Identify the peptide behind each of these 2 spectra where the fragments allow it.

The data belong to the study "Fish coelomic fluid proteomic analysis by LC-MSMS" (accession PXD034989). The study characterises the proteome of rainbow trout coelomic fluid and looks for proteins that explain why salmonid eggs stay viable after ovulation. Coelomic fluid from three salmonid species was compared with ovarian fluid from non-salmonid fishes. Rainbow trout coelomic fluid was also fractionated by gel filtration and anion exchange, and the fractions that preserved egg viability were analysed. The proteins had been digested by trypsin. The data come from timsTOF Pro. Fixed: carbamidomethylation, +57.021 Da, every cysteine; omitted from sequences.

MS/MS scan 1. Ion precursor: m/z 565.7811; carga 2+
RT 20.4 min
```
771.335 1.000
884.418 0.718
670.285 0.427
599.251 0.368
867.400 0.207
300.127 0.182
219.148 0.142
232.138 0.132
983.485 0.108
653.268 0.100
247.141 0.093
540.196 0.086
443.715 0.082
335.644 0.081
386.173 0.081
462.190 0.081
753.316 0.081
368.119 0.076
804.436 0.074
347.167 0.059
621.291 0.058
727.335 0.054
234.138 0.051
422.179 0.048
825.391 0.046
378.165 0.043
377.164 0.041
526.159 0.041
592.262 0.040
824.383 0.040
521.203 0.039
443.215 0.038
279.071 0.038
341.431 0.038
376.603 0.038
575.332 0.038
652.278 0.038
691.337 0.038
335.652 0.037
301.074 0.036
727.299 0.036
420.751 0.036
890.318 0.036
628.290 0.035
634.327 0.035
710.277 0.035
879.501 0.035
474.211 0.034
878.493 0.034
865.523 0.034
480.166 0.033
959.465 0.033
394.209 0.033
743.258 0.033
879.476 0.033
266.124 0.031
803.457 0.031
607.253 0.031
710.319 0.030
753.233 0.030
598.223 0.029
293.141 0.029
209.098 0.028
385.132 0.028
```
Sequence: FVITAHDDGR
ID confidence: 0.70
Close rivals: FVLTAHDDGR - 0.25
Interpreted peaks (first sequence):
  219.148 a2+
  232.138 y2+
  247.141 b2+
  300.127 y5++
  335.652 y6++
  347.167 y3+
  368.119 internal HDD
  377.164 y7-H2O++
  386.173 y7++
  462.190 y4+
  599.251 y5+
  652.278 y6-H2O+
  653.268 y6-NH3+
  670.285 y6+
  753.316 y7-H2O+
  771.335 y7+
  867.400 y8-NH3+
  884.418 y8+
  983.485 y9+

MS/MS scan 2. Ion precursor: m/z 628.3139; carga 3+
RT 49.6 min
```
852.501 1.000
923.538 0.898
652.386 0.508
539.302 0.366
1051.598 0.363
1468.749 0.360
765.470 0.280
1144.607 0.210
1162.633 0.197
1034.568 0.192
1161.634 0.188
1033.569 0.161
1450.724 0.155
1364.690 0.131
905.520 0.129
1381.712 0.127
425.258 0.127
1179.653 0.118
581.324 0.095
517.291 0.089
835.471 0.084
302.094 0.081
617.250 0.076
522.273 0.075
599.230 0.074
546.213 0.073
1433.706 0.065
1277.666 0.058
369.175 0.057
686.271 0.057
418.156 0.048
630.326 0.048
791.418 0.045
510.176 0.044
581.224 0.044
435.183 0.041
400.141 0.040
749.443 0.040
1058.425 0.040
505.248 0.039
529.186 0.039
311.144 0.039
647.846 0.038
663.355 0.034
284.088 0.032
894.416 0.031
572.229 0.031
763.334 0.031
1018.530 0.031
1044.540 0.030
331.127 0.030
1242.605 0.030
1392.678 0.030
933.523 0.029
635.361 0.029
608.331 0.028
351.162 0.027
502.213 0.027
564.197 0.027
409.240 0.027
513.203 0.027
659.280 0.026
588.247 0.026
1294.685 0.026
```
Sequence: GDEISSDQQASLLNHIR
ID confidence: 0.75
Close rivals: GDELSSDQQASLLNHIR - 0.20
Interpreted peaks (first sequence):
  284.088 b3-H2O+
  302.094 b3+
  418.156 internal SSDQ
  425.258 y3+
  502.213 b5+
  517.291 y9-H2O++
  522.273 y4-NH3+
  539.302 y4+
  581.324 y10-H2O++
  635.361 y5-NH3+
  647.846 y11++
  652.386 y5+
  765.470 y6+
  791.418 y14++
  835.471 y7-NH3+
  852.501 y7+
  905.520 y8-H2O+
  923.538 y8+
  1034.568 y9-NH3+
  1051.598 y9+
  1161.634 y10-H2O+
  1162.633 y10-NH3+
  1179.653 y10+
  1294.685 y11+
  1364.690 y12-NH3+
  1381.712 y12+
  1450.724 y13-H2O+
  1468.749 y13+